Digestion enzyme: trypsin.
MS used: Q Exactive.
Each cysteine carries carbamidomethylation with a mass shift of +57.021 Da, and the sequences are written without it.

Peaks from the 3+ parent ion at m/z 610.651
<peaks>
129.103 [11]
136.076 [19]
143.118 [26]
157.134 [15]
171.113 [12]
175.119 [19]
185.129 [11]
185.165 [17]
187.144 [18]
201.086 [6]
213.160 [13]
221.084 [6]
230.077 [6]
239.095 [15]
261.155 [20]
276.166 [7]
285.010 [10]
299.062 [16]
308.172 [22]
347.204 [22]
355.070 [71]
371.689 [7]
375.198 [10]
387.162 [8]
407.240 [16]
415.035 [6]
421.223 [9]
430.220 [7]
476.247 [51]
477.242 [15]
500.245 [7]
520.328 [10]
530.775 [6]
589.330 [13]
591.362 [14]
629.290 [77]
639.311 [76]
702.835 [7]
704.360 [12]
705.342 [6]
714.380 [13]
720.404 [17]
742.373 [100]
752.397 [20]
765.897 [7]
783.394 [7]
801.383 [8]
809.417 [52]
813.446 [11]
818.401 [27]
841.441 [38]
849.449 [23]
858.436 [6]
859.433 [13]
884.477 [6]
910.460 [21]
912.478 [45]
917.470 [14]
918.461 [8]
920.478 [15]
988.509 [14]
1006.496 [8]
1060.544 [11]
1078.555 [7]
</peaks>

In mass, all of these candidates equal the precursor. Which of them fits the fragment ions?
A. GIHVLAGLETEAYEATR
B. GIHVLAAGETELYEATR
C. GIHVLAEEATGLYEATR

C, namely GIHVLAEEATGLYEATR.

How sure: 99%
Interpreted peaks:
175.119: y1
276.166: y2
347.204: y3
476.247: y4
639.311: y5
752.397: y6
809.417: y7
910.460: y8
171.113: b2
308.172: b3
407.240: b4
520.328: b5
591.362: b6
720.404: b7
849.449: b8
920.478: b9
1078.555: b11
742.373: b14^2
1060.544: b11-H2O
530.775: b11-H2O^2
143.118: a2
157.134: internal LA-CO
185.129: internal LA
185.165: internal VL-CO
201.086: internal AE
213.160: internal VL
136.076: Imm-Y
Apparently also in the isolation window: RDDLEIVAVNDLTNNK, 3+, precursor 610.32. Ions: y2 261.155, y3 375.198, b3 387.162, b4 500.245, y5 589.330, b5 629.290, y6 704.360, y7 818.401, b7 841.441, b8 912.478, y8 917.470, y9 988.509